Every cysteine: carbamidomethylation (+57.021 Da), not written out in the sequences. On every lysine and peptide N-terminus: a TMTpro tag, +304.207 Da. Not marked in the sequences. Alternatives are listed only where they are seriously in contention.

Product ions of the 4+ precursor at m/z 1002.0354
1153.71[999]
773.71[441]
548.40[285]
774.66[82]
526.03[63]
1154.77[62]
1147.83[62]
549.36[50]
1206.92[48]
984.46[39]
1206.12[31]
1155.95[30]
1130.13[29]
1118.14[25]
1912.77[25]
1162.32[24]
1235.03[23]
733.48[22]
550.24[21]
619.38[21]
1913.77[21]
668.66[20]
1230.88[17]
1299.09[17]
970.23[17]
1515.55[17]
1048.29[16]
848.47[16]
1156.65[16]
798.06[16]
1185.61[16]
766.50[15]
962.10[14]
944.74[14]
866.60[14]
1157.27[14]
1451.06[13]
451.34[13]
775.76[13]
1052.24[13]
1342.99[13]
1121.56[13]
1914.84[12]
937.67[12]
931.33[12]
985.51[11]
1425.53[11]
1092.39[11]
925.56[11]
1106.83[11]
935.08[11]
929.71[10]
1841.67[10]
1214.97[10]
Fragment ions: y2+ = 548.40 | y3+ = 619.38 | y4+ = 733.48 | y26+++ = 1130.13 | b4++ = 526.03 | b5+ = 1147.83 | b7++ = 668.66 | b9++ = 773.71 | b17++ = 1206.12 | y2+ iso1 = 549.36
Putative peptide: SILKPSTPIPPQEGEEVGESSEEQDNAPK
Confidence: 99%
Mods: only the fixed ones
Calculated mass: 4004.1048 Da
Precursor error: +1.9 ppm
Matched intensity: 36%
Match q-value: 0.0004
Taxon: Homo sapiens
Measured neutral mass: 4004.112 Da
Stretches of unproven order: S1-L3, S6-T7, P8-I9, P10-V17, G18-D25, P28-K29

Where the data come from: Source species: Homo sapiens. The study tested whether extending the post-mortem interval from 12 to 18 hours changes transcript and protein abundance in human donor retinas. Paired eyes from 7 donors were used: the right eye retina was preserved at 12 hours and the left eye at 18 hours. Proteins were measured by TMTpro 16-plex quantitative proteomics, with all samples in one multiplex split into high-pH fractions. Recorded for this sample: material: retina (macular punch inferior to fovea); mixed in multiplex: post-mortem interval 12 h and 18 h, 7 donors; fraction: high pH fraction 28% acetonitrile. Protease: trypsin. The peptide ions were fragmented by CID; the mass spectrometer was Orbitrap Eclipse. The fragment scans are low resolution (about ±0.5 m/z).